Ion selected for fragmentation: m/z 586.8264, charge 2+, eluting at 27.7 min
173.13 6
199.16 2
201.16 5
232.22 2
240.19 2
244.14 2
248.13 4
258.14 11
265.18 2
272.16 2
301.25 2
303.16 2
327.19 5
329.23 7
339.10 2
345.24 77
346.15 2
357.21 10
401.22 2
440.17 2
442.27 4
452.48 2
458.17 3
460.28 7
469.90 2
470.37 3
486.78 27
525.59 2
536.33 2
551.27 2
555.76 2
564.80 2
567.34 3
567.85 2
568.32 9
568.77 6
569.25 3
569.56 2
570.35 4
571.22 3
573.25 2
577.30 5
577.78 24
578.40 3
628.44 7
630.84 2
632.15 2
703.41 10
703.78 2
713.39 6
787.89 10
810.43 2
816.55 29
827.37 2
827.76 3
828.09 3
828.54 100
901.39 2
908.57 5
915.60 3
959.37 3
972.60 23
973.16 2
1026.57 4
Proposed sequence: TVGVIDKDPTK (high, 99%)
Modifications: none | Calculated monoisotopic mass: 1171.6449 Da | Matched intensity: 79% | Protein match: Aldehyde-alcohol dehydrogenase (AB1Y20_021658, A0AB34JLU9) | Residues: 84-94 | Organism: Prymnesium parvum | Precursor neutral mass: 1171.638 Da | Order not fixed by the main ion series: D6-K7
What each peak is:
173.13 6 a2
199.16 2 none
201.16 5 b2
232.22 2 none
240.19 2 b3-H2O
244.14 2 none
248.13 4 y2
258.14 11 b3
265.18 2 none
272.16 2 none
301.25 2 none
303.16 2 none
327.19 5 y3-H2O
329.23 7 a4
339.10 2 none
345.24 77 y3
346.15 2 none
357.21 10 b4
401.22 2 none
440.17 2 none
442.27 4 none
452.48 2 none
458.17 3 none
460.28 7 y4
469.90 2 none
470.37 3 b5
486.78 27 y9++
525.59 2 none
536.33 2 y10++
551.27 2 none
555.76 2 none
564.80 2 none
567.34 3 b6-H2O
567.85 2 none
568.32 9 b6-NH3
568.77 6 none
569.25 3 none
569.56 2 none
570.35 4 y5-H2O
571.22 3 none
573.25 2 none
577.30 5 none
577.78 24 parent-H2O++
578.40 3 none
628.44 7 none
630.84 2 none
632.15 2 none
703.41 10 y6
703.78 2 none
713.39 6 b7
787.89 10 none
810.43 2 b8-H2O
816.55 29 y7
827.37 2 none
827.76 3 none
828.09 3 none
828.54 100 b8
901.39 2 none
908.57 5 b9-NH3
915.60 3 y8
959.37 3 none
972.60 23 y9
973.16 2 none
1026.57 4 b10

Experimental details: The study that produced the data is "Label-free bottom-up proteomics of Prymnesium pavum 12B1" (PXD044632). Species: Prymnesium parvum. Digestion protease: trypsin. Instrument: Orbitrap Fusion (fragmentation by CID). Fragment tolerance: 0.5 m/z.